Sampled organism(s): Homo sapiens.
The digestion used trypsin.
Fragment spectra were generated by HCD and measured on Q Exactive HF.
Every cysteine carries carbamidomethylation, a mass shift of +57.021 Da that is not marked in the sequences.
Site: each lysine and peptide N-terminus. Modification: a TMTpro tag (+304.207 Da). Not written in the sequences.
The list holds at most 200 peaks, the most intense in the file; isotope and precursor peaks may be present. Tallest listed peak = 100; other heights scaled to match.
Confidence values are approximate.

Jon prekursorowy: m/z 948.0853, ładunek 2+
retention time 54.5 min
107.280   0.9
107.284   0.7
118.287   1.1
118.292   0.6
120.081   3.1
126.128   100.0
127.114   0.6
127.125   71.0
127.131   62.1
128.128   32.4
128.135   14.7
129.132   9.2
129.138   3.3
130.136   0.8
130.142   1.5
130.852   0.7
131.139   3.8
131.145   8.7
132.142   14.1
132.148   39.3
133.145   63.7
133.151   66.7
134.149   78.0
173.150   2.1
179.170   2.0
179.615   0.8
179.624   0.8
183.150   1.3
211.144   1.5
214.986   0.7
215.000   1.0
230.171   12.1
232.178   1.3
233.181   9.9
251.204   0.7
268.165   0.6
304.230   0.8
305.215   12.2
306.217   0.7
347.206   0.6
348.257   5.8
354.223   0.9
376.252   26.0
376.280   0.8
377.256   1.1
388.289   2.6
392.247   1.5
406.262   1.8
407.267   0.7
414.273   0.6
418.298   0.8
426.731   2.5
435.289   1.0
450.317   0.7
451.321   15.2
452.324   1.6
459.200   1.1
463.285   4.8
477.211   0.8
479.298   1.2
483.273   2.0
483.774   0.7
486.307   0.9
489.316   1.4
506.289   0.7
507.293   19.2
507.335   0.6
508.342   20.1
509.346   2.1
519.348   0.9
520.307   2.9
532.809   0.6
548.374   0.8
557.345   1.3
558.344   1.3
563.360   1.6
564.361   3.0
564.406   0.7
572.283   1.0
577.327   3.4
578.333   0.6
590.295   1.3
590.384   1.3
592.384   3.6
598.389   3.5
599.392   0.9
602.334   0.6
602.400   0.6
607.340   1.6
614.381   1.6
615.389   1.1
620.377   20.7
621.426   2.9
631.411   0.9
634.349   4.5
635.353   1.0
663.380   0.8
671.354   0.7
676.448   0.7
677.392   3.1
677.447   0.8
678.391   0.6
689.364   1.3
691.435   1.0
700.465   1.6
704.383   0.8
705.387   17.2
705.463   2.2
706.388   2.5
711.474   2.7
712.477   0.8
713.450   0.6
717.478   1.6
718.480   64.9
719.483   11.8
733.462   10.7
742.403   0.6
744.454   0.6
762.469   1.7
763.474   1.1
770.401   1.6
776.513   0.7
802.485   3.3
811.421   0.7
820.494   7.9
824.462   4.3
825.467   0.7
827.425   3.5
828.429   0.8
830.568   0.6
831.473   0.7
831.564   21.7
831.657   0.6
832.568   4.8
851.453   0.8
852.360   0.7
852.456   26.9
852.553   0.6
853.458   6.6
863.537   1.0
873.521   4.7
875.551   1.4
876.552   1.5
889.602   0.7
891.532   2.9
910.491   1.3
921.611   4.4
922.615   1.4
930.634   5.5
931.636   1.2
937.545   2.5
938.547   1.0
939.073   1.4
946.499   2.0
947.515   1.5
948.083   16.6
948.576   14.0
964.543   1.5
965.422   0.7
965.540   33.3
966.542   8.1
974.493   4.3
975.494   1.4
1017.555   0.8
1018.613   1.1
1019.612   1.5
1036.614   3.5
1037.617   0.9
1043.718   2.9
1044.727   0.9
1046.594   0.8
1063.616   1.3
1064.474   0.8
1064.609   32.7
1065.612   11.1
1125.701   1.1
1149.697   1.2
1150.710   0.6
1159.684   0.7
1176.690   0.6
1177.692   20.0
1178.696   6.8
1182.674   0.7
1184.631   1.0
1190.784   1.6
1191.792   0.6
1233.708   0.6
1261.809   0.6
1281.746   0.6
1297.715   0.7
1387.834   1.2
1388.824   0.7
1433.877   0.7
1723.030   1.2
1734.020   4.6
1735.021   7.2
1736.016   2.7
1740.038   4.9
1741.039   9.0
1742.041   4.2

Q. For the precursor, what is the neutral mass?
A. Evaluating 2 × (m/z − 1.00728) gives 1894.156 Da.

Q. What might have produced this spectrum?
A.
* ASGGGAFLVLPLGK, 99%

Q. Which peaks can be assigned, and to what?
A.
m/z 451.32: y(1)
m/z 508.34: y(2)
m/z 621.43: y(3)
m/z 718.48: y(4)
m/z 831.56: y(5)
m/z 930.63: y(6)
m/z 1043.72: y(7)
m/z 1190.78: y(8)
m/z 631.41: y(9) 2+
m/z 376.25: b(1)
m/z 463.29: b(2)
m/z 520.31: b(3)
m/z 577.33: b(4)
m/z 634.35: b(5)
m/z 705.39: b(6)
m/z 852.46: b(7)
m/z 965.54: b(8)
m/z 1064.61: b(9)
m/z 1177.69: b(10)
m/z 1387.83: b(12)
m/z 700.47: y(4)-H2O
m/z 1046.59: b(9)-H2O
m/z 1159.68: b(10)-H2O
m/z 348.26: a(1)
m/z 435.29: a(2)
m/z 677.39: a(6)
m/z 824.46: a(7)
m/z 937.55: a(8)
m/z 1036.61: a(9)
m/z 1149.70: a(10)
m/z 939.07: precursor-H2O 2+
m/z 948.08: precursor 2+
m/z 183.15: internal LP-CO
m/z 211.14: internal LP
m/z 268.17: internal PLG
m/z 120.08: Imm-F
m/z 305.22: cleaved tag
m/z 126.13: reporter ion
m/z 127.13: reporter ion
m/z 127.13: reporter ion
m/z 128.13: reporter ion
m/z 128.14: reporter ion
m/z 129.13: reporter ion
m/z 129.14: reporter ion
m/z 130.14: reporter ion
m/z 130.14: reporter ion
m/z 131.14: reporter ion
m/z 131.15: reporter ion
m/z 132.14: reporter ion
m/z 132.15: reporter ion
m/z 133.15: reporter ion
m/z 133.15: reporter ion
m/z 134.15: reporter ion
m/z 306.22: cleaved tag isotope
m/z 377.26: b(1) isotope
m/z 452.32: y(1) isotope
m/z 509.35: y(2) isotope
m/z 578.33: b(4) isotope
m/z 635.35: b(5) isotope
m/z 678.39: a(6) isotope
m/z 706.39: b(6) isotope
m/z 719.48: y(4) isotope
m/z 825.47: a(7) isotope
m/z 832.57: y(5) isotope
m/z 853.46: b(7) isotope
m/z 931.64: y(6) isotope
m/z 938.55: a(8) isotope
m/z 966.54: b(8) isotope
m/z 1037.62: a(9) isotope
m/z 1044.73: y(7) isotope
m/z 1065.61: b(9) isotope
m/z 1150.71: a(10) isotope
m/z 1178.70: b(10) isotope
m/z 1191.79: y(8) isotope

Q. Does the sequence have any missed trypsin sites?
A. No missed cleavages.

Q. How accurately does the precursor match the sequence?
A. Theoretical m/z 948.0841; mass error +1.2 ppm.

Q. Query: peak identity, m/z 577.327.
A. The peak at m/z 577.327 is assigned to b(4), which represents the first 4 residues (ASGG), charge 1+.